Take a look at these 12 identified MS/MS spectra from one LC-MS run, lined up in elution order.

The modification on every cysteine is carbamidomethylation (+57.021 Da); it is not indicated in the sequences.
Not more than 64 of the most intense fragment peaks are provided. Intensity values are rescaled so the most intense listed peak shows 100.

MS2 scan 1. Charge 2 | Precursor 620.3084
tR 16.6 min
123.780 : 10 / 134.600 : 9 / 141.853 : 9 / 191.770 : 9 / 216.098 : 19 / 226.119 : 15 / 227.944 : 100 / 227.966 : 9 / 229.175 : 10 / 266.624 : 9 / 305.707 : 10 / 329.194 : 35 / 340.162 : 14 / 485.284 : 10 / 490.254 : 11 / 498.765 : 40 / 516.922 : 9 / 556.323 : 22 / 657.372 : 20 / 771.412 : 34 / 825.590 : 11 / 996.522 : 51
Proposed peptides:
1) NEPQNTAGVPGR - 0.99
Elemental formula: C50H82N18O19; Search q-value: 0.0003
Marked peaks: y10 996.522; y10 2+ 498.765; y3 329.194; y8 771.412; y6 556.323; y7 657.372; a2 216.098; int(PQ) 226.119; int(PQN) 340.162; y10-NH3 2+ 490.254; y5 485.284

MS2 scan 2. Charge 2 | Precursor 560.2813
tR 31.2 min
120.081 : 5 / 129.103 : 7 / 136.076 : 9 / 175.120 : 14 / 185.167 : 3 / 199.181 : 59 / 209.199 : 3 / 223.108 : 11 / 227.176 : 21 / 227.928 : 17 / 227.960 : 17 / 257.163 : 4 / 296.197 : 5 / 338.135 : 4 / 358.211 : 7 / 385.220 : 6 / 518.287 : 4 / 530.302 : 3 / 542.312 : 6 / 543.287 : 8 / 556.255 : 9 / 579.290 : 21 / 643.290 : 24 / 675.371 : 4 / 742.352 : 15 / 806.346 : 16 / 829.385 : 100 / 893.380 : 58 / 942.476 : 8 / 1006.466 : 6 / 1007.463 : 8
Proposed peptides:
1) LLSYSYM(ox)AR - 0.99
Elemental formula: C50H78N12O15S; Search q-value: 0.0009; Organism: Heterocephalus glaber
Marked peaks: y7-CH4SO 829.385; a2 199.181; y7 893.380; y5 643.290; y5-CH4SO 579.290; b2 227.176; y6 806.346; y6-CH4SO 742.352; y1 175.120; imm(Y) 136.076; y4 556.255; y8 iso1 1007.463; y8 1006.466; b3-H2O 296.197; int(SYS) 338.135

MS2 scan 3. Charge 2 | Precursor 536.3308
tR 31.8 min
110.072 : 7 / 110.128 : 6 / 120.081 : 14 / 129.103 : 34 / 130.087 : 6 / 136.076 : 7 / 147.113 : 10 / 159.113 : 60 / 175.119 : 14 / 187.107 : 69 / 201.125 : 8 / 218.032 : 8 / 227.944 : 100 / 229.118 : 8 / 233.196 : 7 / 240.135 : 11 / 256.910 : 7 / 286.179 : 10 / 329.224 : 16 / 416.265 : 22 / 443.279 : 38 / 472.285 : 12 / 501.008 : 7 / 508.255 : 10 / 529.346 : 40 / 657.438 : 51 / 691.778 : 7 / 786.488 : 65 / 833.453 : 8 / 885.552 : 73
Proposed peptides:
1) SVVEKLIQR - 0.99
Elemental formula: C47H86N14O14; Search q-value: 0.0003; Organism: Heterocephalus glaber
Marked peaks: y7 885.552; b2 187.107; y6 786.488; a2 159.113; y5 657.438; y4 529.346; y7 2+ 443.279; y3 416.265; y5 2+ 329.224; y1 175.119; b3 286.179; int(VE) 229.118; int(VE-CO) 201.125

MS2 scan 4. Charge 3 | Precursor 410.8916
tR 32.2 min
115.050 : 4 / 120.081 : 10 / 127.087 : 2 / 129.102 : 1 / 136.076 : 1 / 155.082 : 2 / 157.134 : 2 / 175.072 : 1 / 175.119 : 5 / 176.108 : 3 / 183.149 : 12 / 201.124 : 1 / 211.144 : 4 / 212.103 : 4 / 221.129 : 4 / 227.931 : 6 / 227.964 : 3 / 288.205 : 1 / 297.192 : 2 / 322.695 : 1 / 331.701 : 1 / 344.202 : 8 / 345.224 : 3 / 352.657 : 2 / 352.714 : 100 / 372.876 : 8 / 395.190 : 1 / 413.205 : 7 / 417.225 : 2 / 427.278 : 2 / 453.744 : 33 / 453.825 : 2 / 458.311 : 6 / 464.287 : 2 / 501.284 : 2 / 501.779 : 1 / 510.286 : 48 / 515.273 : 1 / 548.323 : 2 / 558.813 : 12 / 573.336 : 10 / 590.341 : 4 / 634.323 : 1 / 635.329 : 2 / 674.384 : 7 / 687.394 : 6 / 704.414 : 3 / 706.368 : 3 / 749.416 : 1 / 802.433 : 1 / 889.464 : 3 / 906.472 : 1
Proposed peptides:
1) GGPLSDPYRLR - 0.99
Elemental formula: C54H87N17O16; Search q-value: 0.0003
Marked peaks: y5 2+ 352.714; y8 2+ 510.286; y7 2+ 453.744; int(PL-CO) 183.149; y9 2+ 558.813; y5-NH3 2+ 344.202; y9 3+ 372.876; int(PLSD) 413.205; y5-NH3 687.394; y1 175.119; b3 212.103; int(PL) 211.144; b2 115.050; y4-NH3 590.341; y5 704.414; y8-H2O 2+ 501.284; int(GP) 155.082; int(GP-CO) 127.087; int(PYR) 417.225; y3-NH3 427.278; imm(Y) 136.076; int(LS) 201.124; y2 288.205; y7 906.472

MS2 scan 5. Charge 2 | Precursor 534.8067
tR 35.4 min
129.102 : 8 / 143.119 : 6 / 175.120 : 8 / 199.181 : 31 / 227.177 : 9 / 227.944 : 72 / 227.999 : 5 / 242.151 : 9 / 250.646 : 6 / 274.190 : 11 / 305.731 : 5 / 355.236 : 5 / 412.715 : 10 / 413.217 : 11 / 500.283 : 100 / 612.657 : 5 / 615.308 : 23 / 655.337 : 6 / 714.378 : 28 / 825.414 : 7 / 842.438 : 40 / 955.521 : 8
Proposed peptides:
1) LLQVDPEVR - 0.99
Elemental formula: C47H81N13O15; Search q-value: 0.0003; Organism: Heterocephalus glaber
Marked peaks: y4 500.283; y7 842.438; a2 199.181; y6 714.378; y5 615.308; y2 274.190; y7-H2O 2+ 412.715; b2 227.177; int(LQ) 242.151; y1 175.120; y8 955.521; y7-NH3 825.414; y4 2+ 250.646; b3 355.236

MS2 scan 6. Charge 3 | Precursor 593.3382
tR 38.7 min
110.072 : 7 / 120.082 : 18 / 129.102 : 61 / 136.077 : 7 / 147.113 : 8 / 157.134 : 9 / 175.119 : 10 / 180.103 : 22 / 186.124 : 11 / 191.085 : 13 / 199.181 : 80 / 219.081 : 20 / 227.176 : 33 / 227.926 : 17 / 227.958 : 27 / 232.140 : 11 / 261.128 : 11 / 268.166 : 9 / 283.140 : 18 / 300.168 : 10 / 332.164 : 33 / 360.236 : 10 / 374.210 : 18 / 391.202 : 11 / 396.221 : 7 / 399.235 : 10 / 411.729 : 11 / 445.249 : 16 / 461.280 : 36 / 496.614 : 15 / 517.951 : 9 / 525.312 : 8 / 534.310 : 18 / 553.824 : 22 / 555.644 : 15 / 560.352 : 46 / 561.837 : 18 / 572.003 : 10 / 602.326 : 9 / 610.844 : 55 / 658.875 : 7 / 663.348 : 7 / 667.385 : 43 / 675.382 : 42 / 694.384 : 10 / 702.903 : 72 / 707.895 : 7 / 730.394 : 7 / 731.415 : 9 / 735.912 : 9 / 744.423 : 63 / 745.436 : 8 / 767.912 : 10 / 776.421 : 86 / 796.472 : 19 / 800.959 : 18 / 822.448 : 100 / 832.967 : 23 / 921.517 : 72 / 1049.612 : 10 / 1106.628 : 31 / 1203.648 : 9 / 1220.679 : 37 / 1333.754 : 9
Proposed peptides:
1) ILM(ox)AINGKVFDVTKGR - 0.99
Elemental formula: C79H136N22O22S; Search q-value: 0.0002
Marked peaks: y7 822.448; y14 2+ 776.421; a2 199.181; y13 2+ 702.903; y8 921.517; y14-CH4SO 2+ 744.423; y11 2+ 610.844; y5 560.352; y12 2+ 667.385; y6 675.382; y11 1220.679; y4 461.280; b2 227.176; int(LM(ox)A) 332.164; y10 1106.628; y15 2+ 832.967; y10 2+ 553.824; int(M(ox)A) 219.081; imm(F) 120.082; y15-CH4SO 2+ 800.959; b3 374.210; b4 445.249; y15 3+ 555.644; int(M(ox)A-CO) 191.085; y7 2+ 411.729; int(LM(ox)) 261.128; int(GK) 186.124; y2 232.140; y3 360.236; int(NGKV) 399.235; int(NGK) 300.168; precursor-CH4SO 3+ 572.003; y14-NH3 2+ 767.912; y1 175.119; y13-NH3 2+ 694.384; y9 1049.612; y11-NH3 2+ 602.326; y11-NH3 1203.648; y12 1333.754; y14 3+ 517.951; y9 2+ 525.312; y12-NH3 2+ 658.875

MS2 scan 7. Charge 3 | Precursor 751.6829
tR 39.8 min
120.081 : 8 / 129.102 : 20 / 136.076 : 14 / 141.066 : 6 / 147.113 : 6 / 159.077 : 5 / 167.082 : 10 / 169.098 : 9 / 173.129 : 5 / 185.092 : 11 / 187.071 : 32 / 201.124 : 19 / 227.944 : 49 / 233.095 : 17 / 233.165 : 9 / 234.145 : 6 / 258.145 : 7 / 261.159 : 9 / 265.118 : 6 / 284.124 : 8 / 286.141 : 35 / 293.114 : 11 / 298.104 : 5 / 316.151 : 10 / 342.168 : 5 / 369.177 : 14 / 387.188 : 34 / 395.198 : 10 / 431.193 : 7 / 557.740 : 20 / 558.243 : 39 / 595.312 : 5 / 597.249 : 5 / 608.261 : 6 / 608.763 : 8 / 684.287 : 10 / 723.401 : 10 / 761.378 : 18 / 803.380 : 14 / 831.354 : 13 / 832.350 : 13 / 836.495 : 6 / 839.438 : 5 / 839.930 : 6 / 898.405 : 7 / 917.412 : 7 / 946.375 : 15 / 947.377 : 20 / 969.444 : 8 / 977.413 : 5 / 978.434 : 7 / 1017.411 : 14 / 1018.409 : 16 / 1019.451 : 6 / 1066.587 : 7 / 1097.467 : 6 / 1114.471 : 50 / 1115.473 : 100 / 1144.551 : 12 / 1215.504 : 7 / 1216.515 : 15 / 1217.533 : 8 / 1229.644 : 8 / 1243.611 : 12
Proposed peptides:
1) EMGEEGVYEYTEIKTVTM(ox)K - 0.90
Elemental formula: C97H153N21O36S2; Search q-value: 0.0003; Organism: Heterocephalus glaber
Marked peaks: y1-H2O 129.102; y12 2+ 761.378; a2 233.095; imm(Y) 136.076; y3 395.198; y6 723.401; y10 1229.644; y9 1066.587; y1 147.113; y7 836.495; y14 2+ 839.438; y5 595.312

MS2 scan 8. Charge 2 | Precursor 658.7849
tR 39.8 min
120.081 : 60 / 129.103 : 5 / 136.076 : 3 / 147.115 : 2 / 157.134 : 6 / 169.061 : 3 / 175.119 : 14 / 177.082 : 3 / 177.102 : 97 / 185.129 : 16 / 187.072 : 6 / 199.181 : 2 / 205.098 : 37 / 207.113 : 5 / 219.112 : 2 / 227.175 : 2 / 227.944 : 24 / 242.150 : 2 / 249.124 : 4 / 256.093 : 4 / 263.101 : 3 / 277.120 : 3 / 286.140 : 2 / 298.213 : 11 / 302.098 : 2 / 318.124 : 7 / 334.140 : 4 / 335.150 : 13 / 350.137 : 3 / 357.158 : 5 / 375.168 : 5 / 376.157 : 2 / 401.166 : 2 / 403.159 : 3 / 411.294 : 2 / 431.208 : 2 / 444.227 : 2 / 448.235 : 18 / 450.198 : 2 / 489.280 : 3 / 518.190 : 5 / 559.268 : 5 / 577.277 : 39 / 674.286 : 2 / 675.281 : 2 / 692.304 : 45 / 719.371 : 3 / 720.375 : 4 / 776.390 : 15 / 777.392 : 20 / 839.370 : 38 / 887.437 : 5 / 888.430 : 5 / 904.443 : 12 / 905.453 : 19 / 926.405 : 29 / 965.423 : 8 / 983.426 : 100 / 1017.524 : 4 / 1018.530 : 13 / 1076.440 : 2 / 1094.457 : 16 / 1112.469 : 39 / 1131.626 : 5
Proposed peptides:
1) GFEGSFDELCR - 0.99
Elemental formula: C56H81N15O20S; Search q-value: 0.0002
Marked peaks: y8 983.426; a2 177.102; imm(F) 120.081; y5 692.304; y9 1112.469; y4 577.277; y6 839.370; b2 205.098; y7 926.405; y3 448.235; y9-H2O 1094.457; y1 175.119; y2 335.150; y8-H2O 965.423; y2-NH3 318.124; int(EG) 187.072; y4-H2O 559.268; int(DELC) 518.190; int(FE-CO) 249.124; b3 334.140; int(FE) 277.120; int(FD) 263.101; int(EG-H2O) 169.061; int(SFD) 350.137; y5-NH3 675.281; y3-NH3 431.208
Probably co-isolated: ALLLQGTESLNR (2+, m/z 657.87): b2 185.129; b3 298.213; b4 411.294; y4 489.280; y6 719.371; y7 776.390

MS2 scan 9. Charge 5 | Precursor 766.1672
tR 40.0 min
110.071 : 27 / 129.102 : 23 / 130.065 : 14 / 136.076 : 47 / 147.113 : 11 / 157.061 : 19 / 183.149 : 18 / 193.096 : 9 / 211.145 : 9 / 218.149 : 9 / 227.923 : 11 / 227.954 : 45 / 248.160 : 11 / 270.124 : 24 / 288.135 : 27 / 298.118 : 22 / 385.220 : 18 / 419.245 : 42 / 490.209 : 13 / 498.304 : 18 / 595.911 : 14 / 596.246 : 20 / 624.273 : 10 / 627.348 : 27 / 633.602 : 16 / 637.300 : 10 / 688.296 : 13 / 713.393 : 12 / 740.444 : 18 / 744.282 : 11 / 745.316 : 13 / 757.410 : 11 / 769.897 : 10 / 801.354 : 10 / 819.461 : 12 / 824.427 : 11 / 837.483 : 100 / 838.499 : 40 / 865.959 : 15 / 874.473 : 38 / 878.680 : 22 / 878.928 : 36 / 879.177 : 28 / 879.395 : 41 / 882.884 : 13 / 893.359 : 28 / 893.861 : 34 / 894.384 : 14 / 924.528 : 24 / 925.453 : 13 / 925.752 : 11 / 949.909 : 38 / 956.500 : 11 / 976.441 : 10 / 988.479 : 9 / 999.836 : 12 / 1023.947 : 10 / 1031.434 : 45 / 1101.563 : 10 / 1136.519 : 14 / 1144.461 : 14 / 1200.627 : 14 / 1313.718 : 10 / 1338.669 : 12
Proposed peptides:
1) EWGYASHNGPDHWHELYPIAKGDNQSPIELHTK - 0.90
Elemental formula: C173H244N48O52; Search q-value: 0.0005
Marked peaks: y7 837.483; imm(Y) 136.076; b17-H2O 2+ 1031.434; y7 2+ 419.245; y16 2+ 874.473; b16-H2O 2+ 949.909; b15-NH3 2+ 893.861; b15-H2O 2+ 893.359; imm(H) 110.071; y5 627.348; a2 288.135; y1-H2O 129.102; b2-H2O 298.118; y4 498.304; int(PI-CO) 183.149; y3 385.220; y16-NH3 2+ 865.959; y12 1338.669; b24 3+ 925.752; y1 147.113; y2 248.160; int(PI) 211.145

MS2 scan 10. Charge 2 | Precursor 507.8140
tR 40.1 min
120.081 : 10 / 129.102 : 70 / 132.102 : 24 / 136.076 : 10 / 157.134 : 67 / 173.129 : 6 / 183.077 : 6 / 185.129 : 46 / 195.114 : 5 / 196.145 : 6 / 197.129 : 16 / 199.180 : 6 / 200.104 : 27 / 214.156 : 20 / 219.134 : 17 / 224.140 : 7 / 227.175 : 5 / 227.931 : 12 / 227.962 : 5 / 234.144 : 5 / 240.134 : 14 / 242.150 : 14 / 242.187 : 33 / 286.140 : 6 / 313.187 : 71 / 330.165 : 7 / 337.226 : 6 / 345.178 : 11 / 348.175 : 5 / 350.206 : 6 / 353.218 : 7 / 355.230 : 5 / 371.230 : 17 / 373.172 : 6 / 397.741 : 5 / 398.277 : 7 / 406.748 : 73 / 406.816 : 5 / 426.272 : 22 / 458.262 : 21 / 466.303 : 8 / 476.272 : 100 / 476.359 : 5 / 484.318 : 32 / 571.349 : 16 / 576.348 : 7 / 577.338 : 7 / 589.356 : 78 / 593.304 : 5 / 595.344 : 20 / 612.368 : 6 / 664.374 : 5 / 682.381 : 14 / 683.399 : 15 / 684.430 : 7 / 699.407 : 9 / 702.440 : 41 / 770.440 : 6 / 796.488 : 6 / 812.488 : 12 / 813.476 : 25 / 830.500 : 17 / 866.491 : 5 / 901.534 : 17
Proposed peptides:
1) LAQIIKESL - 0.95
Elemental formula: C46H83N11O14
Marked peaks: y4 476.272; y5 589.356; y7-H2O 2+ 406.748; b3 313.187; a2 157.134; b2 185.129; y6 702.440; int(IK) 242.187; int(AQ) 200.104; y7-NH3 813.476; y1 132.102; b4 426.272; y4-H2O 458.262; int(QI-CO) 214.156; y2 219.134; y8 901.534; int(IKE) 371.230; y7 830.500; y5-H2O 571.349; int(QI) 242.150; y7-H2O 812.488; int(KES) 345.178; y6-H2O 684.430; y3-H2O 330.165; a4 398.277; int(IKE-H2O) 353.218; b7 796.488; int(II-CO) 199.180; y3 348.175; int(II) 227.175; b8-NH3 866.491

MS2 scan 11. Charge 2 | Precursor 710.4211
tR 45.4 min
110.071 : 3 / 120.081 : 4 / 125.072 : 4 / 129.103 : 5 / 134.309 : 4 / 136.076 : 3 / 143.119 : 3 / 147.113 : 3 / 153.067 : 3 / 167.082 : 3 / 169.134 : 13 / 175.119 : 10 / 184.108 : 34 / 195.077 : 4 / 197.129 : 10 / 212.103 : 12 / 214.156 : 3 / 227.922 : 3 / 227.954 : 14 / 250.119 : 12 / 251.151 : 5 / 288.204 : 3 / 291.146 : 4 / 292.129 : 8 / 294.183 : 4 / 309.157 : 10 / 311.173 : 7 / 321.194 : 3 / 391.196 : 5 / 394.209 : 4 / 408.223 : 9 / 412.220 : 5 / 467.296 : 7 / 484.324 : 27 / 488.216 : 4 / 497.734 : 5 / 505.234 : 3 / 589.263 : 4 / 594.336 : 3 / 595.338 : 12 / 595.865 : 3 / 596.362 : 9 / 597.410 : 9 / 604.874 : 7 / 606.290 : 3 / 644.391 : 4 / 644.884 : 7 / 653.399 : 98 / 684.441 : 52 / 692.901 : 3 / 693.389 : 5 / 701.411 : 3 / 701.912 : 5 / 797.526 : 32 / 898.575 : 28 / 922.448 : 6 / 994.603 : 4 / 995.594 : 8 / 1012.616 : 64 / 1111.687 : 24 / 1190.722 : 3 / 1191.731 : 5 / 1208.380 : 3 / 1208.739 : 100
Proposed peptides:
1) NPPVNTISLPVIR - 0.99
Elemental formula: C64H110N18O18; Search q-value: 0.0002
Marked peaks: y11 1208.739; y12 2+ 653.399; y9 1012.616; y6 684.441; a2 184.108; y7 797.526; y8 898.575; y4 484.324; y10 1111.687; int(PV-CO) 169.134; b2 212.103; b3 309.157; y1 175.119; int(PV) 197.129; b4 408.223; y11-NH3 2+ 596.362; y5 597.410; b3-NH3 292.129; y9-NH3 995.594; y11 2+ 604.874; y12-NH3 2+ 644.884; int(PVN) 311.173; y4-NH3 467.296; b4-NH3 391.196; precursor-NH3 2+ 701.912; int(PVNT) 412.220; int(PPV) 294.183; b3-H2O 291.146; b2-NH3 195.077; y12-H2O 2+ 644.391; y9-H2O 994.603; y11-H2O 1190.722; y2 288.204; b6-NH3 606.290; precursor-H2O 2+ 701.411; y11-H2O 2+ 595.865

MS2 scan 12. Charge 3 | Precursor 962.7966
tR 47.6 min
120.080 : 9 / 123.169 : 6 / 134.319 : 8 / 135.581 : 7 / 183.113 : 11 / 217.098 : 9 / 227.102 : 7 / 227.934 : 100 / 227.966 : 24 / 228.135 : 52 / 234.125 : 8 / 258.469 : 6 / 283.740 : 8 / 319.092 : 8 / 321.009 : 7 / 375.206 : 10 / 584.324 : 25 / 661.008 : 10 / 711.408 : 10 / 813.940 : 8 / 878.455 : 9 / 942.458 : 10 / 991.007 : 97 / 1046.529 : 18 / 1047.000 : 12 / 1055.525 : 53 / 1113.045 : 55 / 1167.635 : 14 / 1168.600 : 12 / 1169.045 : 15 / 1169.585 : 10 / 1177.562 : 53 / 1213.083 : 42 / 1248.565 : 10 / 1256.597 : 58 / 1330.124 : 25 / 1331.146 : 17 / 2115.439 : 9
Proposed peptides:
1) LNFSAEDEPEELMVDNWRPTQPLR - 0.90
Elemental formula: C126H192N34O42S; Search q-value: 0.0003
Marked peaks: y16 2+ 991.007; y21 2+ 1256.597; y18 2+ 1113.045; y17 2+ 1055.525; y19 2+ 1177.562; b2 228.135; y20 2+ 1213.083; y22 2+ 1330.124; y9 2+ 584.324; y17-H2O 2+ 1046.529; y19-NH3 2+ 1169.045; y9 1167.635; y17-NH3 2+ 1047.000; y6 711.408; y15 2+ 942.458; b3 375.206; imm(F) 120.080; int(EP) 227.102

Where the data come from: The study covers Mus musculus and Heterocephalus glaber. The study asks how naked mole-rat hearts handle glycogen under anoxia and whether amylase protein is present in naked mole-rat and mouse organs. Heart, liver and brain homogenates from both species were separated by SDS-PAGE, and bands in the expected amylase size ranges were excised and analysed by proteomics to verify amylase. Tissue homogenized in RIPA, SDS-PAGE, gel bands (22-65 kDa) excised, reduced, alkylated, trypsin digested, StageTip cleanup; nanoLC C18 on Orbitrap Exploris 480 with FAIMS (-40/-60 V), DDA top 12. The enzyme used for digestion was trypsin. Note that the data were acquired on Orbitrap Exploris 480 with HCD fragmentation.